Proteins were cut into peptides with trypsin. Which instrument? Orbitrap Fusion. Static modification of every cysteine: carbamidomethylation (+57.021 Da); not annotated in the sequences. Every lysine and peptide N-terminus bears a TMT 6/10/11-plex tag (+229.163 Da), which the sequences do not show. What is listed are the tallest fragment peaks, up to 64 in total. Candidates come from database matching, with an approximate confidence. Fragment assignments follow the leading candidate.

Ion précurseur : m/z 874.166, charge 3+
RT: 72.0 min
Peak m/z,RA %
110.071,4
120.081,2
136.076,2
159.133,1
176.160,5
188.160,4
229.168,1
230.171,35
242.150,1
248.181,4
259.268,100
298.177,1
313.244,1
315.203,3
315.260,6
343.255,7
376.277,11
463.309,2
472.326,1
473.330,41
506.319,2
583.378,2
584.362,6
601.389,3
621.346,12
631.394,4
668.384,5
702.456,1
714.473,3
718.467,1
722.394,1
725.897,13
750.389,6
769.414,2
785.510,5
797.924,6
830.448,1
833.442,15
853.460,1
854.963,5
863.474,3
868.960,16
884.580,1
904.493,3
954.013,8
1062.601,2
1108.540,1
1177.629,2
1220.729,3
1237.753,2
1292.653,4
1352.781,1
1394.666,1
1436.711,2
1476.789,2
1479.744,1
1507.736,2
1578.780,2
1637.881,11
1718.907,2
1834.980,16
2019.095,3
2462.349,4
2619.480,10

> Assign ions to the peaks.
376.28 = y1; 473.33 = y2; 601.39 = y3; 714.47 = y4; 785.51 = y5; 884.58 = y6; 343.26 = b1; 506.32 = b2; 621.35 = b3; 750.39 = b4; 863.47 = b5; 1220.73 = b6; 668.38 = b7^2+; 725.90 = b8^2+; 769.41 = b9^2+; 797.92 = b10^2+; 833.44 = b11^2+; 868.96 = b12^2+; 954.01 = b14^2+; 583.38 = y3-H2O; 584.36 = y3-NH3; 1718.91 = b12-H2O; 315.26 = a1; 722.39 = a4; 242.15 = int LQ; 136.08 = imm Y; 230.17 = tag ion

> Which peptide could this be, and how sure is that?
LYDELKDDSGAAVALQPK, probability 99%

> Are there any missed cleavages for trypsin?
1, after K6.

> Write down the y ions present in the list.
y1, y2, y3, y4, y5 and y6.

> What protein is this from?
Penicillin-binding protein 3 (pbpC, P42971), residues 343 to 360.